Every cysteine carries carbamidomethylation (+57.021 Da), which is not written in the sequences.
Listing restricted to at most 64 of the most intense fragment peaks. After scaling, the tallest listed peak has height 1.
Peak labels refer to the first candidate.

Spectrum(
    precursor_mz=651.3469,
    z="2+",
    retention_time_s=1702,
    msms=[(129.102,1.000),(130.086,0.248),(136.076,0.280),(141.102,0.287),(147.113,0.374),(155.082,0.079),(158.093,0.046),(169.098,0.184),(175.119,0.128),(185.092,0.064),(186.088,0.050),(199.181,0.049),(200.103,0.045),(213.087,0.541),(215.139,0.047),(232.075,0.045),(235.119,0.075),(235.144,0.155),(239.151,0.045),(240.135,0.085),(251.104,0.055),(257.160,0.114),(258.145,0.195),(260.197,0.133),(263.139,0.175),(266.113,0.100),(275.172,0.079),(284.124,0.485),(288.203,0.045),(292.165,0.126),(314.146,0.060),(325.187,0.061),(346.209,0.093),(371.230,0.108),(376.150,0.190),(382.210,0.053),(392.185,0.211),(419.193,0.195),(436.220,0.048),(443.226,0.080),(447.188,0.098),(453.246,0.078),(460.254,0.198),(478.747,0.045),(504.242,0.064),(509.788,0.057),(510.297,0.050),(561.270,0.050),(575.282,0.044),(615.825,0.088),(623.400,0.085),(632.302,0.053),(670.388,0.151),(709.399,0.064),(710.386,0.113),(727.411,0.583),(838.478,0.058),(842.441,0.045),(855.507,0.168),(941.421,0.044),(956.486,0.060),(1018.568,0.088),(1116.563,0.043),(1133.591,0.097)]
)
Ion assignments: y1 (147.113), y2 (275.172), y3 (346.209), y4 (460.254), y6 (670.388), y7 (727.411), y8 (855.507), y9 (1018.568), y9(2+) (509.788), y10 (1133.591), y11(2+) (615.825), b2 (169.098), b3 (284.124), b4 (447.188), b5 (575.282), b6 (632.302), b8 (842.441), b9 (956.486), b9(2+) (478.747), y1-18 (129.102), y1-17 (130.086), y2-18 (257.160), y2-17 (258.145), y4-17 (443.226), y7-17 (710.386), y8-17 (838.478), y10-17 (1116.563), b3-18 (266.113), a2 (141.102), a4 (419.193), internal-GP (155.082), internal-NA-28 (158.093), internal-PD-28 (185.092), internal-NA (186.088), internal-AQ (200.103), internal-PD (213.087), internal-YK (292.165), internal-NAQ (314.146), internal-PIN (325.187), internal-PDY (376.150), internal-GPIN (382.210), internal-PDYK (504.242), internal-PDYKG (561.270), Y immonium (136.076)
Assignment: APDYKGPINAQK
Chance of being right: 99%
Mods: none; Precursor error: +1.3 ppm; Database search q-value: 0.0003; From protein: Outer membrane lipoprotein BamD-like domain-containing protein (TDE_1498, Q73ML0); Species: Treponema denticola; Measured neutral mass: 1300.679 Da; Order not fixed by the main ion series: P7-I8

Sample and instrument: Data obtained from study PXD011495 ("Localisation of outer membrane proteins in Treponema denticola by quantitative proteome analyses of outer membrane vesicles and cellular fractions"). This sample is of Treponema denticola ATCC 35405 origin. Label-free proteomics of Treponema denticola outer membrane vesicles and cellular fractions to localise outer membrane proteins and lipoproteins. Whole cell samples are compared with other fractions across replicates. SDS-PAGE for 6 min, in-gel trypsin digestion, Orbitrap (Q Exactive) LC-MS/MS, label-free quantification with MaxQuant. Experimental condition: strain: ATCC 35405. The proteins underwent trypsin digestion. Setup: Q Exactive, HCD.